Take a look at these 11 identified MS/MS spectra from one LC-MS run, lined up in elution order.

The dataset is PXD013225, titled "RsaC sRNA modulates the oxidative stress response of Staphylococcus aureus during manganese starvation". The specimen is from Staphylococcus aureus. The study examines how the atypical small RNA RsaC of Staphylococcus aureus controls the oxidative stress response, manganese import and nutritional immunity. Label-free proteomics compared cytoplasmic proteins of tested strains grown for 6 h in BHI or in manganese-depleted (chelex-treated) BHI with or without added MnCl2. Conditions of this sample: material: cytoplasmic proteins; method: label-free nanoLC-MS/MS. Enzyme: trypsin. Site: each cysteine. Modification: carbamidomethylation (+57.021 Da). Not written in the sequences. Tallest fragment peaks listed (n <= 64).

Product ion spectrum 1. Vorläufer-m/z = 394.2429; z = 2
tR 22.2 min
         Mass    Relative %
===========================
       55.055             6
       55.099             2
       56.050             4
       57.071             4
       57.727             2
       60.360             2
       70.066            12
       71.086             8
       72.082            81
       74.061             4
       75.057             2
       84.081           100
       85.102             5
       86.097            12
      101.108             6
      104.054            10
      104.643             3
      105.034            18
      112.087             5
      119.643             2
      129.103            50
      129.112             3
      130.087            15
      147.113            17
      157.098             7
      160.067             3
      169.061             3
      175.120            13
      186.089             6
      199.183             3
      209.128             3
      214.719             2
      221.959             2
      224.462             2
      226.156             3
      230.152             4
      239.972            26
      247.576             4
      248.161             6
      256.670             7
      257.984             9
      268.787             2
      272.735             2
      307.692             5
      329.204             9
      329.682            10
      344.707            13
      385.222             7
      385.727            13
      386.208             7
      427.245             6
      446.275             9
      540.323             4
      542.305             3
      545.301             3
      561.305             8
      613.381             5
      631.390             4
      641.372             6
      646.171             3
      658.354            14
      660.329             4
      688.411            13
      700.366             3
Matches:
1. VGNRLTK 0.99
Molecular formula: C33H62N12O10
Annotated peaks: [(147.113, "y1"), (248.161, "y2"), (631.390, "y5"), (688.411, "y6"), (344.707, "y6^2+"), (157.098, "b2"), (427.245, "b4"), (540.323, "b5"), (641.372, "b6"), (130.087, "y1-17"), (230.152, "y2-18"), (613.381, "y5-18"), (129.103, "a2"), (385.727, "precursor-17^2+"), (72.082, "V immonium"), (74.061, "T immonium"), (84.081, "K-17 immonium"), (86.097, "L/I immonium"), (101.108, "K immonium"), (112.087, "R-17 immonium")]

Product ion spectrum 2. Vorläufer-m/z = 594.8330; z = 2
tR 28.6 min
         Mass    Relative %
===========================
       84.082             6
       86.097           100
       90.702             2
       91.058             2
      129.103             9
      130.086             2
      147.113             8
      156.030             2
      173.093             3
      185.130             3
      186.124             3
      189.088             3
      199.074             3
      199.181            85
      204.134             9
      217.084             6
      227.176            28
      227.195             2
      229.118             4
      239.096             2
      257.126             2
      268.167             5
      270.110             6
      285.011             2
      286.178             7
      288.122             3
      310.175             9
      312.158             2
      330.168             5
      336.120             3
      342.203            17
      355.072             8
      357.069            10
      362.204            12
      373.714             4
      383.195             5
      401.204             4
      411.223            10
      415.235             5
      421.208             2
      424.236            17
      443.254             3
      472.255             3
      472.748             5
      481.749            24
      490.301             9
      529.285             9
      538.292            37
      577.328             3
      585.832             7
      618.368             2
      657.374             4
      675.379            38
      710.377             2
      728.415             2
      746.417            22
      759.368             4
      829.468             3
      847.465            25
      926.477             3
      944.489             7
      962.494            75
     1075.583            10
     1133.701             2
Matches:
1. ILDTAGQKGTGK 0.99
Molecular formula: C50H89N15O18; Source protein: 6-phosphogluconate dehydrogenase, decarboxylating (gnd, Q931R3)
Annotated peaks: [(147.113, "y1"), (204.134, "y2"), (362.204, "y4"), (490.301, "y5"), (675.379, "y7"), (746.417, "y8"), (373.714, "y8^2+"), (847.465, "y9"), (424.236, "y9^2+"), (962.494, "y10"), (481.749, "y10^2+"), (1075.583, "y11"), (538.292, "y11^2+"), (227.176, "b2"), (342.203, "b3"), (443.254, "b4"), (129.103, "y1-18"), (130.086, "y1-17"), (186.124, "y2-18"), (657.374, "y7-18"), (415.235, "y9-18^2+"), (944.489, "y10-18"), (472.748, "y10-18^2+"), (529.285, "y11-18^2+"), (199.181, "a2"), (585.832, "precursor-18^2+"), (173.093, "TA internal"), (189.088, "DT-28 internal"), (199.074, "DT-18 internal"), (217.084, "DT internal"), (229.118, "LD internal"), (257.126, "AGQ internal"), (270.110, "DTA-18 internal"), (288.122, "DTA internal"), (312.158, "LDT-18 internal"), (330.168, "LDT internal"), (401.204, "LDTA internal"), (84.082, "K-17 immonium"), (86.097, "L/I immonium")]

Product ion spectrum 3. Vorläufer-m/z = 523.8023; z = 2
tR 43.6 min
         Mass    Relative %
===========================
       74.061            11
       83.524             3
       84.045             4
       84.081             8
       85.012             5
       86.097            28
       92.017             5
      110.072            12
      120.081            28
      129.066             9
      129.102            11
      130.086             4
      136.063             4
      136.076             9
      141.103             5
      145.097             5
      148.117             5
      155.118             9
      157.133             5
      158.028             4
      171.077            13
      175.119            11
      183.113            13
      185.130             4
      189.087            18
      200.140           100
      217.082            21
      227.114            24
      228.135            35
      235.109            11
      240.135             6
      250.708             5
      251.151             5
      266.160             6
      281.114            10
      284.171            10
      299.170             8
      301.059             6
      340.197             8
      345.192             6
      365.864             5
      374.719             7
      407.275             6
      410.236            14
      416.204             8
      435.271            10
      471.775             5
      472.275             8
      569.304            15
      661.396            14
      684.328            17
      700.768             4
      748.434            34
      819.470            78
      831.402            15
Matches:
1. NIASGSITKR 0.90
Molecular formula: C43H79N15O15; Source protein: Phosphoribosylaminoimidazole-succinocarboxamide synthase (purC, P65891)
Annotated peaks: [(175.119, "y1"), (661.396, "y6"), (748.434, "y7"), (374.719, "y7^2+"), (819.470, "y8"), (410.236, "y8^2+"), (228.135, "b2"), (299.170, "b3"), (200.140, "a2"), (157.133, "IA-28 internal"), (185.130, "IA internal"), (74.061, "T immonium"), (84.081, "K-17 immonium"), (86.097, "L/I immonium")]

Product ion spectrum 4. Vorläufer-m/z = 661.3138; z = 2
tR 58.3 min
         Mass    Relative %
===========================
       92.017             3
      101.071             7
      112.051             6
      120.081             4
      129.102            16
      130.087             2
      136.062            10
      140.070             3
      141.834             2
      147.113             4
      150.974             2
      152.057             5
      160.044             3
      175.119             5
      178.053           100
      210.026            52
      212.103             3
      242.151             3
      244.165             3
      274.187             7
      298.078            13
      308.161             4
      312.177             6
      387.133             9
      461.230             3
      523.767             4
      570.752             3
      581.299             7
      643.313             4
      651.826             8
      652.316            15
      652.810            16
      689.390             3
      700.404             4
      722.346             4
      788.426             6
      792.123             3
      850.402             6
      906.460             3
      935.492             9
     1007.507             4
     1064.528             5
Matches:
1. CPEFKEQEVR 0.99
Molecular formula: C56H88N16O19S; Source protein: ATP-dependent 6-phosphofructokinase (pfkA, P65694)
Annotated peaks: [(175.119, "y1"), (274.187, "y2"), (788.426, "y6"), (935.492, "y7"), (1064.528, "y8"), (581.299, "y9^2+"), (387.133, "b3"), (523.767, "y8-18^2+"), (652.316, "precursor-18^2+"), (101.071, "Q immonium"), (120.081, "F immonium")]

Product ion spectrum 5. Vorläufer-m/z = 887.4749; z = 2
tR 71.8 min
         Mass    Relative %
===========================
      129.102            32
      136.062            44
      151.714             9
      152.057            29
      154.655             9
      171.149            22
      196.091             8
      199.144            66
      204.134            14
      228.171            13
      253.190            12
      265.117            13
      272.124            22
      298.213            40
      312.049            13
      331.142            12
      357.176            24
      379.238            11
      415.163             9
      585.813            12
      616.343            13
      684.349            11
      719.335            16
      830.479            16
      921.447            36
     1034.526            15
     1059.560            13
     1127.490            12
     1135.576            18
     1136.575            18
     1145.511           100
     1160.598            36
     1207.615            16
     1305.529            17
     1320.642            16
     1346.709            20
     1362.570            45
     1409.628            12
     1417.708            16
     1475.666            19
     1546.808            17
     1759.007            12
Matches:
1. VKEASVTNDTLNNQIK 0.90
Molecular formula: C74H128N22O28
Annotated peaks: [(616.343, "y5"), (830.479, "y7"), (1059.560, "y9"), (1160.598, "y10"), (1346.709, "y12"), (1417.708, "y13"), (1546.808, "y14"), (228.171, "b2"), (129.102, "y1-18")]
Probable co-eluting peptide: VVVLGCPAEEGGENGSAK, 2+, precursor 886.93. Ions: b2 199.144, b3 298.213, y8 719.335, y12 1145.511, y14 1362.570

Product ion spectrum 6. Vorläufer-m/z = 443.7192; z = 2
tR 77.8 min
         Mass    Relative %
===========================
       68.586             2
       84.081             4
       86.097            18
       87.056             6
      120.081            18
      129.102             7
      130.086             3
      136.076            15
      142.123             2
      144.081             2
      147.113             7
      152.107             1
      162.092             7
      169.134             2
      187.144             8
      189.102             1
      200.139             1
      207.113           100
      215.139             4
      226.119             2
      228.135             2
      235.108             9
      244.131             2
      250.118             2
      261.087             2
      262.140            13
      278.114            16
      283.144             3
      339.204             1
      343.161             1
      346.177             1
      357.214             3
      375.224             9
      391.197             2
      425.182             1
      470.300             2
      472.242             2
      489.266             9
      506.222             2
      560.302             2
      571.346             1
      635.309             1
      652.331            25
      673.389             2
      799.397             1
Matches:
1. SFYNLDK 0.99
Molecular formula: C41H59N9O13; Source protein: Enolase (eno, O69174)
Annotated peaks: [(147.113, "y1"), (262.140, "y2"), (375.224, "y3"), (489.266, "y4"), (652.331, "y5"), (799.397, "y6"), (235.108, "b2"), (129.102, "y1-18"), (130.086, "y1-17"), (244.131, "y2-18"), (357.214, "y3-18"), (472.242, "y4-17"), (635.309, "y5-17"), (391.197, "y6-18^2+"), (207.113, "a2"), (200.139, "NL-28 internal"), (228.135, "NL internal"), (250.118, "YN-28 internal"), (278.114, "YN internal"), (343.161, "NLD internal"), (425.182, "FYN internal"), (506.222, "YNLD internal"), (84.081, "K-17 immonium"), (86.097, "L/I immonium"), (87.056, "N immonium"), (120.081, "F immonium"), (136.076, "Y immonium")]

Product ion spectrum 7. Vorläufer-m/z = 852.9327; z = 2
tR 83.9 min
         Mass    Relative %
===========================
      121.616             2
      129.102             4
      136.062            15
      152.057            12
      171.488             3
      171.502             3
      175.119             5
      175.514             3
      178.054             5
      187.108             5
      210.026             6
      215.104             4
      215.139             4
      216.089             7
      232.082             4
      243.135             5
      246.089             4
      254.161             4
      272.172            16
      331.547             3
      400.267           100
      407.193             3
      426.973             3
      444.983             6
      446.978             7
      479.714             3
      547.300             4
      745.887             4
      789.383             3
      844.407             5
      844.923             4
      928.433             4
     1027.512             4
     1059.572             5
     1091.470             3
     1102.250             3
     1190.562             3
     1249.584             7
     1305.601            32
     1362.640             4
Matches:
1. DVLNNDKEVYDPRK 0.90
Molecular formula: C73H117N21O26; Source protein: Fructose-bisphosphate aldolase (fba, P67477)
Annotated peaks: [(400.267, "y3"), (745.887, "y12^2+"), (215.104, "b2"), (928.433, "b8"), (1027.512, "b9"), (1190.562, "b10"), (1305.601, "b11"), (129.102, "y1-18"), (187.108, "a2"), (844.407, "precursor-17^2+"), (254.161, "PR internal")]

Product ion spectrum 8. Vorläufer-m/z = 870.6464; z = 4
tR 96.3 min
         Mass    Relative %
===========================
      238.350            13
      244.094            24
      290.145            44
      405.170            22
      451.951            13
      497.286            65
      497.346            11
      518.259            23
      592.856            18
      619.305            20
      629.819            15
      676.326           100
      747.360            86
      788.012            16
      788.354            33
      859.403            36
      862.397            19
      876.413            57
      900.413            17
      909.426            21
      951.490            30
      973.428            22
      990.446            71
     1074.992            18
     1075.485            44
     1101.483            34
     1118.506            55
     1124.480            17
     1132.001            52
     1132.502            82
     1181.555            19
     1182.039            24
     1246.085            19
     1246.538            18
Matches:
1. DLATNHNKQVHNESQTSEDNVQNEAGTIDDR 0.90
Molecular formula: C138H219N47O59
Annotated peaks: [(290.145, "y2"), (405.170, "y3"), (518.259, "y4"), (619.305, "y5"), (676.326, "y6"), (747.360, "y7"), (876.413, "y8"), (990.446, "y9"), (1118.506, "y10"), (788.354, "y14^2+"), (629.819, "b11^2+"), (909.426, "b16^2+"), (1074.992, "b19^2+"), (1132.001, "b20^2+"), (1181.555, "b21^2+"), (788.012, "b21^3+"), (973.428, "y9-17"), (1101.483, "y10-17"), (900.413, "b16-18^2+"), (244.094, "NE internal"), (1075.485, "b19^2+ isotope"), (1132.502, "b20^2+ isotope")]

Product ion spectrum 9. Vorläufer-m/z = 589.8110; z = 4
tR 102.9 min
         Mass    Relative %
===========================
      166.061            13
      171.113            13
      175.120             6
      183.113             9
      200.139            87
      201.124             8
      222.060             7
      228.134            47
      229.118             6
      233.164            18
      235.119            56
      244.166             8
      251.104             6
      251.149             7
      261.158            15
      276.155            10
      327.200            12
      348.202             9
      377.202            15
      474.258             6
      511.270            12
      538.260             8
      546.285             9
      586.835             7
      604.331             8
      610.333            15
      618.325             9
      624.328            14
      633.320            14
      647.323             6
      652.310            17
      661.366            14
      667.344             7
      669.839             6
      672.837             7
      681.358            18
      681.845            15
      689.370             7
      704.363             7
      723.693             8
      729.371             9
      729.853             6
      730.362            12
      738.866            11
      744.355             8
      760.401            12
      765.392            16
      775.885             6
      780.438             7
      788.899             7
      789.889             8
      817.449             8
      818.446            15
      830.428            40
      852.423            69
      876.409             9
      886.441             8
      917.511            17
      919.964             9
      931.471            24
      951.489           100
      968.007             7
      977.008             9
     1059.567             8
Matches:
1. GIPHLYVTNNSTKTPEQVTEK 0.99
Molecular formula: C103H166N28O35; Source protein: Acid sugar phosphatase (nagD, Q99VE8)
Annotated peaks: [(276.155, "y2"), (377.202, "y3"), (604.331, "y5"), (830.428, "y7"), (931.471, "y8"), (1059.567, "y9"), (624.328, "y11^2+"), (681.358, "y12^2+"), (788.899, "y14^2+"), (919.964, "y16^2+"), (729.371, "y19^3+"), (171.113, "b2"), (780.438, "b7"), (672.837, "y12-17^2+"), (729.853, "y13-17^2+"), (546.285, "b10-18^2+"), (704.363, "b13-18^2+"), (327.200, "KTP internal"), (348.202, "IPH internal"), (511.270, "PHLY internal"), (610.333, "PHLYV internal")]

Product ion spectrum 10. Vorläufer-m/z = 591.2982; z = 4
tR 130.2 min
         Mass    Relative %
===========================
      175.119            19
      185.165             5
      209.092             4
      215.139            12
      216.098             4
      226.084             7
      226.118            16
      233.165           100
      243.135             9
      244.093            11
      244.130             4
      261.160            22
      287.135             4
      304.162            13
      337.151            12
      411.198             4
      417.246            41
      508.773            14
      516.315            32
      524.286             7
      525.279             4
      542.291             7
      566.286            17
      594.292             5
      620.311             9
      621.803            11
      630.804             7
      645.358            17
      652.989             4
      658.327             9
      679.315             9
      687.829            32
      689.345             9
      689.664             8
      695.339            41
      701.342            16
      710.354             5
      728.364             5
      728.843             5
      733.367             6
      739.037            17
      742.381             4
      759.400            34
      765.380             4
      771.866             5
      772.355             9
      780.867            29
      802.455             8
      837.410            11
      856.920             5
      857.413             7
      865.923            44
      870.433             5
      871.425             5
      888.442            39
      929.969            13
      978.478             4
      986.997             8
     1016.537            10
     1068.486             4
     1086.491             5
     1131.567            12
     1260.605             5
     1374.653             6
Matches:
1. FLENKGLWNEDKENEVIER 0.99
Molecular formula: C104H160N28O35; Source protein: Pyruvate dehydrogenase E1 component subunit alpha (pdhA, P60089)
Annotated peaks: [(175.119, "y1"), (304.162, "y2"), (417.246, "y3"), (516.315, "y4"), (645.358, "y5"), (759.400, "y6"), (888.442, "y7"), (1016.537, "y8"), (508.773, "y8^2+"), (1131.567, "y9"), (566.286, "y9^2+"), (1260.605, "y10"), (630.804, "y10^2+"), (1374.653, "y11"), (687.829, "y11^2+"), (780.867, "y12^2+"), (837.410, "y13^2+"), (865.923, "y14^2+"), (929.969, "y15^2+"), (620.311, "y15^3+"), (986.997, "y16^2+"), (658.327, "y16^3+"), (701.342, "y17^3+"), (739.037, "y18^3+"), (261.160, "b2"), (287.135, "y2-17"), (742.381, "y6-17"), (870.433, "y7-18"), (871.425, "y7-17"), (621.803, "y10-18^2+"), (679.315, "y11-17^2+"), (771.866, "y12-18^2+"), (772.355, "y12-17^2+"), (856.920, "y14-18^2+"), (857.413, "y14-17^2+"), (978.478, "y16-17^2+"), (233.165, "a2"), (215.139, "LE-28 internal"), (216.098, "EN-28 internal"), (226.084, "EN-18 internal"), (243.135, "LE internal"), (244.093, "EN internal"), (244.130, "DK internal")]

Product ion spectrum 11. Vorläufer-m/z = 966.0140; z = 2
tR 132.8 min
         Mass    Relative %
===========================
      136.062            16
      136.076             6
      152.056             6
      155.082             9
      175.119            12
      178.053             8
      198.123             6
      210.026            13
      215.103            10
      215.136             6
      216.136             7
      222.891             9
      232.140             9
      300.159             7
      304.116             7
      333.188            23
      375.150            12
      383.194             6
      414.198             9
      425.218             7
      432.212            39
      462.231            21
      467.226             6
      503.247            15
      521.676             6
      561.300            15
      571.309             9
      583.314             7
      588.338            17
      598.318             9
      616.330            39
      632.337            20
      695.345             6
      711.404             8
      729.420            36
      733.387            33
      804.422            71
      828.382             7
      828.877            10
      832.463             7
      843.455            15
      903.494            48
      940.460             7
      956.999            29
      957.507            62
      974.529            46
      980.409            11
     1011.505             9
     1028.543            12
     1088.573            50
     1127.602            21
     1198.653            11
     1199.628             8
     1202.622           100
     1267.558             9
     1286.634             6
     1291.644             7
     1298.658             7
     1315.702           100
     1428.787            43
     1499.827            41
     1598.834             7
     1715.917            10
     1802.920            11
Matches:
1. KSTDALLNNAVATAVETGR 0.99
Molecular formula: C80H139N25O30; Source protein: Pyruvate kinase (pyk, Q99TG5)
Annotated peaks: [(175.119, "y1"), (232.140, "y2"), (333.188, "y3"), (462.231, "y4"), (561.300, "y5"), (632.337, "y6"), (733.387, "y7"), (804.422, "y8"), (903.494, "y9"), (974.529, "y10"), (1088.573, "y11"), (1202.622, "y12"), (1315.702, "y13"), (1428.787, "y14"), (1499.827, "y15"), (1715.917, "y17"), (1802.920, "y18"), (216.136, "b2"), (432.212, "b4"), (503.247, "b5"), (616.330, "b6"), (729.420, "b7"), (843.455, "b8"), (957.507, "b9"), (1028.543, "b10"), (1127.602, "b11"), (1198.653, "b12"), (1598.834, "b16"), (1298.658, "y13-17"), (198.123, "b2-18"), (300.159, "b3-17"), (414.198, "b4-18"), (598.318, "b6-18"), (711.404, "b7-18"), (940.460, "b9-17"), (1011.505, "b10-17"), (588.338, "a6"), (956.999, "precursor-18^2+"), (304.116, "STD internal"), (375.150, "STDA internal")]